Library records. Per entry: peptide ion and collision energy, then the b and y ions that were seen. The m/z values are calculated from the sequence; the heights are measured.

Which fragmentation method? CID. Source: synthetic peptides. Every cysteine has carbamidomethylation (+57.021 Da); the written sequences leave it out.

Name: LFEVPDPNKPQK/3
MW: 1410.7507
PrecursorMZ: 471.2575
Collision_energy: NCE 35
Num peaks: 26
138.089 1 y2²⁺
147.113 1 y1
261.160 100 b2
275.171 1 y2
307.685 1 y5²⁺
356.211 87 y6²⁺
372.224 5 y3
390.202 25 b3
413.725 4 y7²⁺
462.251 92 y8²⁺
489.271 26 b4
500.319 2 y4
520.774 2 b9²⁺
569.301 7 b10²⁺
586.324 2 b5
633.330 2 b11²⁺
649.841 90 y11²⁺
701.350 17 b6
711.415 11 y6
798.403 1 b7
826.442 1 y7
912.446 1 b8
923.495 7 y8
1022.563 1 y9
1040.541 1 b9
1151.605 1 y10

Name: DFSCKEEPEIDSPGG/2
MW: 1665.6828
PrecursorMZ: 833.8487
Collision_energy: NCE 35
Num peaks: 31
263.103 1 b2
317.146 9 y4
350.135 1 b3
432.173 7 y5
497.203 1 b8²⁺
510.165 1 b4
545.257 6 y6
579.270 1 y11²⁺
618.266 2 b10²⁺
638.260 2 b5
659.285 4 y12²⁺
674.299 3 y7
675.780 2 b11²⁺
702.801 10 y13²⁺
719.296 8 b12²⁺
767.303 12 b6
767.822 12 b13²⁺
771.352 100 y8
776.335 4 y14²⁺
796.333 10 b14²⁺
896.345 94 b7
900.395 6 y9
993.398 3 b8
1029.437 4 y10
1122.441 14 b9
1157.532 4 y11
1235.525 36 b10
1317.563 1 y12
1350.552 19 b11
1404.595 1 y13
1437.584 40 b12

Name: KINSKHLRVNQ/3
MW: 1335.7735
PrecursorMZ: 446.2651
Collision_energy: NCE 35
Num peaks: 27
147.076 8 y1
222.134 1 b4²⁺
242.186 2 b2
261.119 2 y2
286.182 2 b5²⁺
315.190 1 y5²⁺
354.711 4 b6²⁺
356.229 1 b3
360.188 3 y3
383.720 74 y6²⁺
411.253 5 b7²⁺
443.261 1 b4
489.304 3 b8²⁺
491.283 5 y8²⁺
516.289 10 y4
538.838 3 b9²⁺
548.305 44 y9²⁺
571.356 24 b5
595.859 34 b10²⁺
604.847 100 y10²⁺
629.373 22 y5
708.415 1 b6
766.432 12 y6
821.499 1 b7
894.527 1 y7
981.559 1 y8
1095.602 1 y9

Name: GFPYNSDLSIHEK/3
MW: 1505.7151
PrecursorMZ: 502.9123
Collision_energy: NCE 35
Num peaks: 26
147.113 1 y1
205.097 5 b2
207.111 1 y3²⁺
263.653 1 y4²⁺
276.155 1 y2
302.150 1 b3
307.169 1 y5²⁺
363.711 1 y6²⁺
413.214 1 y3
421.224 1 y7²⁺
464.740 1 y8²⁺
465.213 1 b4
521.762 1 y9²⁺
526.298 1 y4
579.256 1 b5
603.293 1 y10²⁺
613.330 1 y5
651.820 100 y11²⁺
666.288 1 b6
680.812 1 b12²⁺
725.354 1 y12²⁺
726.414 1 y6
781.315 1 b7
841.441 1 y7
894.399 1 b8
1042.516 1 y9

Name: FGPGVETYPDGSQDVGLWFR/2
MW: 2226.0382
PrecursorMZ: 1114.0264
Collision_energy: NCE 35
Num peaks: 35
322.187 1 y2
359.171 1 b4
458.240 4 b5
508.267 6 y3
587.282 5 b6
621.351 3 y4
640.307 1 y11²⁺
678.372 11 y5
688.330 3 b7
770.365 1 y13²⁺
777.441 14 y6
851.393 21 b8
885.410 1 y15²⁺
892.468 3 y7
934.944 1 y16²⁺
948.446 2 b9
1020.526 2 y8
1063.473 14 b10
1107.558 2 y9
1120.495 1 b11
1164.580 31 y10
1207.527 1 b12
1279.607 9 y11
1335.585 1 b13
1376.659 100 y12
1450.612 5 b14
1539.723 10 y13
1549.681 3 b15
1606.702 1 b16
1640.770 11 y14
1719.786 2 b17
1769.813 9 y15
1868.881 1 y16
1905.865 1 b18
1925.903 1 y17